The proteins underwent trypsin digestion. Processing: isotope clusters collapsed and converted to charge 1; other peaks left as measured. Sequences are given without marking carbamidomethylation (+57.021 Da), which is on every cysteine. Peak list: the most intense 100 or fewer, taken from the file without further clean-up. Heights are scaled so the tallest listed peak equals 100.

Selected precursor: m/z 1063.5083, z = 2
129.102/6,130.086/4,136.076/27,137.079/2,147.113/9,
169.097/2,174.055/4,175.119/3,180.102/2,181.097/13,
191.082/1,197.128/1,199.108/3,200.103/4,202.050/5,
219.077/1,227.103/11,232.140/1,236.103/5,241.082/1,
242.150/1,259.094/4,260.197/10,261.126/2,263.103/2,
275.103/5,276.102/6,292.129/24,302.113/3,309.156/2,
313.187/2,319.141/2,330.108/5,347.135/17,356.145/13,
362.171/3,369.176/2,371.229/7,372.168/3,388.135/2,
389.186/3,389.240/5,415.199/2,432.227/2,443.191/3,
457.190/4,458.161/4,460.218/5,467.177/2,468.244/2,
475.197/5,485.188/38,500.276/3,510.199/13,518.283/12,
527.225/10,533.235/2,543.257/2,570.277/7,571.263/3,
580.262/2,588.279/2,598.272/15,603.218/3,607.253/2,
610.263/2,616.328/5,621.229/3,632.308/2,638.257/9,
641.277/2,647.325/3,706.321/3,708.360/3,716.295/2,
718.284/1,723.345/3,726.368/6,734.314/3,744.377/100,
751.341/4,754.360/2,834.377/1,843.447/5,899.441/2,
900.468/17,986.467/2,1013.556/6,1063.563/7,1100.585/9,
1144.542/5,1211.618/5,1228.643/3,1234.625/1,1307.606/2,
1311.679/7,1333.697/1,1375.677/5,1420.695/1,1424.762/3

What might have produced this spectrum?
YQW[Dioxidation]QIM[Oxidation]QSLGVPEEEIK, fairly confident, 90%

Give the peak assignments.
129.102,y1-H2O
130.086,y1-NH3
136.076,Y immonium
137.079,Y immonium iso1
147.113,y1
197.128,int VP
199.108,int PE-CO
227.103,int PE
241.082,int EE-H2O
242.150,int QI
259.094,int EE
260.197,y2
261.126,int IM[Oxidation]
275.103,b2-NH3
276.102,int M[Oxidation]Q
292.129,b2
319.141,int QW[Dioxidation]-CO
347.135,int QW[Dioxidation]
356.145,int PEE
371.229,y3-H2O
388.135,int EEE
389.186,int QIM[Oxidation]
389.240,y3
460.218,int W[Dioxidation]QI
475.197,int QW[Dioxidation]Q
485.188,int PEEE
500.276,y4-H2O
510.199,b3
518.283,y4
588.279,int QW[Dioxidation]QI
598.272,int PEEEI
607.253,int W[Dioxidation]QIM[Oxidation]
610.263,a4
621.229,b4-NH3
638.257,b4
647.325,y5
723.345,a5
726.368,y6-H2O
734.314,b5-NH3
744.377,y6
751.341,b5
834.377,b6-CH4SO
843.447,y7
900.468,y8
1013.556,y9
1100.585,y10
1211.618,y11-NH3
1228.643,y11
1311.679,y12-CH4SO
1375.677,y12
1424.762,y13-CH4SO

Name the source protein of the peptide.
leucine--tRNA ligase (SFRICE_013336, A0A2H1W166, Spodoptera frugiperda), residues 160 to 176 (shared; other genes: 1).